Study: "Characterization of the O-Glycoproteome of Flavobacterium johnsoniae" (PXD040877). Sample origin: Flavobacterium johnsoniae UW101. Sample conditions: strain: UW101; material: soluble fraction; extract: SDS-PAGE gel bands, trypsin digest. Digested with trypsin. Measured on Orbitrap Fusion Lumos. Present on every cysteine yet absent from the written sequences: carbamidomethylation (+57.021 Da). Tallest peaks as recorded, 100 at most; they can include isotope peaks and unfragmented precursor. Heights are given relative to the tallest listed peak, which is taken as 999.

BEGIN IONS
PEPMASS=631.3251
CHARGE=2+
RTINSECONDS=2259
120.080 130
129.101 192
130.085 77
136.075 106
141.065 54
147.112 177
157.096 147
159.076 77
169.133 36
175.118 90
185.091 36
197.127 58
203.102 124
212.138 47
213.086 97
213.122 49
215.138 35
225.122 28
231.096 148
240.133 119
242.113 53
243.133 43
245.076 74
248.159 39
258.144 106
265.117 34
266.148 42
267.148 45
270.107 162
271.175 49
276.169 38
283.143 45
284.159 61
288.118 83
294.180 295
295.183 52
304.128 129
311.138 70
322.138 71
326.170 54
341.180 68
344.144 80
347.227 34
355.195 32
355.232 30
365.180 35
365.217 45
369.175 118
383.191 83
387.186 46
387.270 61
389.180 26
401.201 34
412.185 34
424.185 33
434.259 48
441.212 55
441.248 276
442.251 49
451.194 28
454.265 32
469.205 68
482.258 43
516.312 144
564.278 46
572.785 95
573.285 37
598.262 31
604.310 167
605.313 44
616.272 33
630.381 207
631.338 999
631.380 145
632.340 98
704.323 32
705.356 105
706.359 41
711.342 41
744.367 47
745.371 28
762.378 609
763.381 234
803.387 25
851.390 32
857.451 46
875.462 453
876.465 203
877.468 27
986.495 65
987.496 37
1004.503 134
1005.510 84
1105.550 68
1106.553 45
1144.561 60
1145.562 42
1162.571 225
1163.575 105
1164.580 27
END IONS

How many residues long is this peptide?
The peptide is 11 residues long.

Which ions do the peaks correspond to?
{"147.112": "y1 +K", "294.180": "y2 +F", "441.248": "y3 +F", "604.310": "y4 +Y", "705.356": "y5 +T", "762.378": "y6 +G", "875.462": "y7 +L", "1004.503": "y8 +E", "1105.550": "y9 +T", "1162.571": "y10 +G", "157.096": "b2 +VG", "258.144": "b3 +T", "387.186": "b4 +E", "130.085": "y1-17", "276.169": "y2-18", "744.367": "y6-18", "857.451": "y7-18", "986.495": "y8-18", "1144.561": "y10-18", "572.785": "y10-18(2+)", "240.133": "b3-18", "369.175": "b4-18", "482.258": "b5-18", "803.387": "b8-18", "129.101": "a2", "141.065": "int. GT-18", "159.076": "int. GT", "203.102": "int. TE-28", "213.086": "int. TE-18", "215.138": "int. EL-28", "225.122": "int. EL-18", "231.096": "int. TE", "243.133": "int. EL", "265.117": "int. TY", "270.107": "int. GTE-18", "283.143": "int. YF-28", "288.118": "int. GTE", "304.128": "int. GTY-18", "311.138": "int. YF", "322.138": "int. GTY", "401.201": "int. GTEL", "412.185": "int. TYF", "469.205": "int. GTYF", "120.080": "immonium F", "136.075": "immonium Y", "295.183": "y2 M+1", "442.251": "y3 M+1", "573.285": "y10-18(2+) M+1", "605.313": "y4 M+1", "706.359": "y5 M+1", "745.371": "y6-18 M+1", "763.381": "y6 M+1", "876.465": "y7 M+1", "877.468": "y7 M+2", "987.496": "y8-18 M+1", "1005.510": "y8 M+1", "1106.553": "y9 M+1", "1145.562": "y10-18 M+1", "1163.575": "y10 M+1", "1164.580": "y10 M+2"}

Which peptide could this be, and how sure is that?
VGTELGTYFFK
Assignment confidence: almost certain